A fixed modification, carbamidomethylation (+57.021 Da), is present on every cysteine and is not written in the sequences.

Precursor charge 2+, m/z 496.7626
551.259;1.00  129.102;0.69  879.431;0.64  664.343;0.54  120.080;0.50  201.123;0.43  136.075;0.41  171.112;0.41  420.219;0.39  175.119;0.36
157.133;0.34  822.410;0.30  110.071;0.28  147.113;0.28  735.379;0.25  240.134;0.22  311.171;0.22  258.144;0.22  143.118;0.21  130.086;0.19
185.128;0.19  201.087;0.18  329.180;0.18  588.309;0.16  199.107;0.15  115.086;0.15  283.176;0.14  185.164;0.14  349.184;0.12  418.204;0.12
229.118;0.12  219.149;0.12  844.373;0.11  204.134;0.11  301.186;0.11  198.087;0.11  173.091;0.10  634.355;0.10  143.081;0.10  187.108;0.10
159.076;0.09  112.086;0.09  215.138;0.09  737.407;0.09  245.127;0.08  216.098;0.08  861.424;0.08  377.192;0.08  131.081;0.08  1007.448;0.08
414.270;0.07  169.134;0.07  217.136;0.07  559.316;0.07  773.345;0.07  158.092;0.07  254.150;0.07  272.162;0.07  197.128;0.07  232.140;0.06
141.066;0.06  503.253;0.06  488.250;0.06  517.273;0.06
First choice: LGSAIMASSR, 0.99
Elemental formula: C40H73N13O14S
Matched intensity: 54%
Assigned peaks: 112.086 imm. R-17, 131.081 int SA-28, 141.066 int SA-18, 143.118 a2, 157.133 int AI-28, 158.092 y1-17, 159.076 int SA, 171.112 b2, 175.119 y1, 185.128 int AI, 198.087 int GSA-18, 216.098 int GSA, 240.134 b3-18, 245.127 y2-17, 254.150 int SAI-18, 258.144 b3, 272.162 int SAI, 301.186 a4, 311.171 b4-18, 329.180 b4, 349.184 y3, 420.219 y4, 488.250 p-17^2+, 551.259 y5, 664.343 y6, 735.379 y7, 822.410 y8, 861.424 y9-18, 879.431 y9

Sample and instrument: The sample: organism: human gut metagenome; material: feces (ex vivo cultured gut microbiota). The proteins underwent trypsin digestion. Fragmentation: HCD; instrument: Orbitrap Exploris 480.